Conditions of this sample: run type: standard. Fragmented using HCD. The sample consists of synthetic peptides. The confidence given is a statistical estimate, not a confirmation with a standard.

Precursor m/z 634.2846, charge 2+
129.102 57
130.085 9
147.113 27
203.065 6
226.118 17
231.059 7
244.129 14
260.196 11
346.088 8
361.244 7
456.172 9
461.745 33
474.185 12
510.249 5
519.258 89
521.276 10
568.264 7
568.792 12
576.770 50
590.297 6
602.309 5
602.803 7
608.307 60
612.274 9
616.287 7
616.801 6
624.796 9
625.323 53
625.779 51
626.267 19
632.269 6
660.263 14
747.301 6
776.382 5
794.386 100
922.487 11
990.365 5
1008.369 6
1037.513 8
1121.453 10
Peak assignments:
| m/z | ion |
|---|---|
| 794.386 | y6 |
| 519.258 | y8 2+ |
| 608.307 | y5 |
| 129.102 | y1-H2O |
| 576.770 | y9 2+ |
| 461.745 | y7 2+ |
| 147.113 | y1 |
| 660.263 | b5 |
| 244.129 | int(DK) |
| 474.185 | b4 |
| 922.487 | y7 |
| 260.196 | y2 |
| 1121.453 | b9 |
| 521.276 | y4 |
| 130.085 | y1-NH3 |
| 456.172 | b4-H2O |
| 1037.513 | y8 |
| 346.088 | b3 |
| 231.059 | b2 |
| 361.244 | y3 |
| 568.264 | y9-NH3 2+ |
| 747.301 | b6 |
| 590.297 | y5-H2O |
| 632.269 | a5 |
| 203.065 | a2 |
| 1008.369 | b8 |
| 510.249 | y8-H2O 2+ |
| 776.382 | y6-H2O |
| 990.365 | b8-H2O |
Candidates:
#1 DDDKWSC[+57.0215]TLK, 0.99
Modified residues: carbamidomethylation on C7 | Precursor error: -0.3 ppm | Backbone bonds with an ion: 9 of 9 | Neutral mass: 1266.555 Da